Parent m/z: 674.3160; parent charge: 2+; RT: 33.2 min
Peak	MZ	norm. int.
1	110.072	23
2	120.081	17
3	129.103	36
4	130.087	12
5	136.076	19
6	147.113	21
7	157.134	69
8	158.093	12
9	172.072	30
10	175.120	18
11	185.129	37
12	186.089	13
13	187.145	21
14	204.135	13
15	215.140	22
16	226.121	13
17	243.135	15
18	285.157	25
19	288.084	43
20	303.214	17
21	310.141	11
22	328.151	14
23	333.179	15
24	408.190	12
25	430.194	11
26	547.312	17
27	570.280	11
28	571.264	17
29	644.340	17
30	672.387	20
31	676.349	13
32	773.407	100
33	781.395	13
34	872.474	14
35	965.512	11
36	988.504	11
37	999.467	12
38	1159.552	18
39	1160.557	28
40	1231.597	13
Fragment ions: y1 (147.113), y3 (408.190), b2 (172.072), b3 (285.157), y1-H2O (129.103), y1-NH3 (130.087), immonium Y (136.076)
Proposed peptides:
1. NGLETYVYNM[+15.9949]K (confidence 0.99)
Elemental formula: C59H90N14O20S; Monoisotopic mass: 1346.6177 Da; Share of listed intensity explained: 18%; Cleavages seen: 4 of 10; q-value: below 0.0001; Order taken from the database: N1-G2, E4-Y8, N9-M10

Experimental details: enzyme=trypsin. MS/MS fragmentation: HCD.